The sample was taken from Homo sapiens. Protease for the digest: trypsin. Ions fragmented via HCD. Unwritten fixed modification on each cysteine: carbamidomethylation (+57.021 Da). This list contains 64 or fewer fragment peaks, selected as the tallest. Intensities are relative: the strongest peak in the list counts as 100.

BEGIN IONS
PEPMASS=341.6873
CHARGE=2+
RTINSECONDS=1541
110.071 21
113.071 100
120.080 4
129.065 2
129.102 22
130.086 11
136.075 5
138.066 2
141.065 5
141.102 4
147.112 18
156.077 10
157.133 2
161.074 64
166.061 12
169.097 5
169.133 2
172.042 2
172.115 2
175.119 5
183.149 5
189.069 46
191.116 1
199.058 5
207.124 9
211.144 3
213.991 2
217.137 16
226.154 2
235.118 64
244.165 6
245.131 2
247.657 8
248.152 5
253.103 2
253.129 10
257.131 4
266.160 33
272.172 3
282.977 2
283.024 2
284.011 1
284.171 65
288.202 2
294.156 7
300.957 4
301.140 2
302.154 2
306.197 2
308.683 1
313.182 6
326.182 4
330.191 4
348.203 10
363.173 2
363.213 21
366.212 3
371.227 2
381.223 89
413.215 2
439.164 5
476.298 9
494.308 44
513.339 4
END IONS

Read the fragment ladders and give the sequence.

Precursor m/z 341.6873 at 2+ works out to 681.360 Da neutral mass.

y fragments, read from the C-terminus, starting with one water and one proton (19.018):
y1 147.112: +128.094 = K
y2 284.171: +137.059 = H
y3 381.223: +97.052 = P
y4 494.308: +113.085 = L/I
Spacing between the final y ion and MH+: 188.06 = a gap consistent with G + M

Starting from a proton (1.007), the b series reads from the N-terminus:
b2 189.069: +188.062 = a gap consistent with G + M, or S + T
b3 302.154: +113.085 = L/I
Spacing between the final b ion and MH+ minus water: 362.20 = an unread stretch

Combined: [188.062]LPHK. These steps give only the mass of each gap. L is written for L/I.

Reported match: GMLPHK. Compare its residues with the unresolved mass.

188.062 Da is GM, whose residues add up to 188.062.
The peptide's calculated mass is 681.363 Da.

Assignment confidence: near certain, 98%
Fragment annotation:
- H immonium, 110.071
- y1-H2O, 129.102
- y1-NH3, 130.086
- y1, 147.112
- a2, 161.074
- int. LP-CO, 183.149
- b2, 189.069
- int. PH-CO, 207.124
- int. LP, 211.144
- int. ML-CO, 217.137
- int. PH, 235.118
- int. ML, 245.131
- y4 2+, 247.657
- y2-H2O, 266.160
- y2, 284.171
- b3, 302.154
- int. LPH, 348.203
- y3-H2O, 363.213
- y3, 381.223
- y4-H2O, 476.298
- y4, 494.308